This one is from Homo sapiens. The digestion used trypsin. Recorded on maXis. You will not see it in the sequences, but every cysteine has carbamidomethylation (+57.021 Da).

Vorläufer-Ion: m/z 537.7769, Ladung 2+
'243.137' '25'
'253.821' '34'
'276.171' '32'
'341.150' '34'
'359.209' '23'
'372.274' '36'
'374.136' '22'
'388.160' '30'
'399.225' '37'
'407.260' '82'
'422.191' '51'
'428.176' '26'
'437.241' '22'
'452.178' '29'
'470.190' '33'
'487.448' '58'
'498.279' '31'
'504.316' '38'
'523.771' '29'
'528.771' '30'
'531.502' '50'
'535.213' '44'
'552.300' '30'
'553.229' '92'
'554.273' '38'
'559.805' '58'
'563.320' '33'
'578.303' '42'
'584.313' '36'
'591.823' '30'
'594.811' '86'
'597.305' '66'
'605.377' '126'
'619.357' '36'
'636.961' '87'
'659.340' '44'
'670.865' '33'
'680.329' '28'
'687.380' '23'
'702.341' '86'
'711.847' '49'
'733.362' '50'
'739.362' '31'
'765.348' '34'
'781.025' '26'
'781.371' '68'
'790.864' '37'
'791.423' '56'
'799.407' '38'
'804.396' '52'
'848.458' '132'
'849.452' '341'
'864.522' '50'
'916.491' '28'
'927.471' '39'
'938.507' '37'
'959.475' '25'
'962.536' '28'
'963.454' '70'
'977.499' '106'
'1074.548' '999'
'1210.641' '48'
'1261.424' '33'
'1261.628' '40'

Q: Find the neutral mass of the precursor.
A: 1073.539 Da [(m/z − 1.00728) × 2].

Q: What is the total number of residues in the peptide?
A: Number of residues: 10.

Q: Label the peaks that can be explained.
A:
  407.260 y3 +LFK
  504.316 y4 +P
  605.377 y5 +T
  791.423 y7 +GE
  848.458 y8 +G
  977.499 y9 +E
  341.150 b4
  470.190 b5 +E
  781.371 b8 +TPL
  276.171 y2-18
  959.475 y9-18
  452.178 b5-18
  553.229 b6-18
  528.771 prec-18(2+)
  1074.548 prec

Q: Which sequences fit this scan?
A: PEGGETPLFK 99%